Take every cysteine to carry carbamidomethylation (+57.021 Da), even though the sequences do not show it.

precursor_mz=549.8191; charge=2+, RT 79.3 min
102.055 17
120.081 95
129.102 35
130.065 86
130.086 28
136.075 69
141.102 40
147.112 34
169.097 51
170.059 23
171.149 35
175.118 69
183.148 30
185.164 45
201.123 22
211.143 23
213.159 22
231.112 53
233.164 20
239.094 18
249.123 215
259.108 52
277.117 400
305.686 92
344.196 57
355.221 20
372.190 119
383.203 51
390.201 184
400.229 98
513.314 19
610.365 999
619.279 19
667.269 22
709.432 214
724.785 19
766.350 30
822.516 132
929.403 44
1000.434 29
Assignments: 175.118 = y1, 400.229 = y3, 513.314 = y4, 610.365 = y5, 305.686 = y5 2+, 709.432 = y6, 355.221 = y6 2+, 822.516 = y7, 277.117 = b2, 390.201 = b3, 383.203 = y3-NH3, 259.108 = b2-H2O, 372.190 = b3-H2O, 102.055 = a1, 249.123 = a2, 183.148 = internal PL-CO, 185.164 = internal IV-CO, 211.143 = internal PL, 213.159 = internal IV, 120.081 = immonium F
Top hit: EFIVPLPQR (near certain, 99%)
Modifications: none; Chemical formula: C52H83N13O13; Error: +0.3 ppm; Share of listed intensity explained: 80%; Residues the ladder does not order: E1-F2, P7-Q8

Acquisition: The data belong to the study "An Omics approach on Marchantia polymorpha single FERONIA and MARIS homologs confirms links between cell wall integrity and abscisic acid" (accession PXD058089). This one is from Marchantia polymorpha. Experimental condition: run type: fraction series; material: thallus with rhizoids; pooled conditions: Tak-1, Tak-2, Mpfer-1, Mpmri-1; extract: strong cation exchange fractionation; fraction: SCX fraction 6. Proteolysis was carried out with trypsin. Instrument and fragmentation method: Q Exactive Plus, HCD.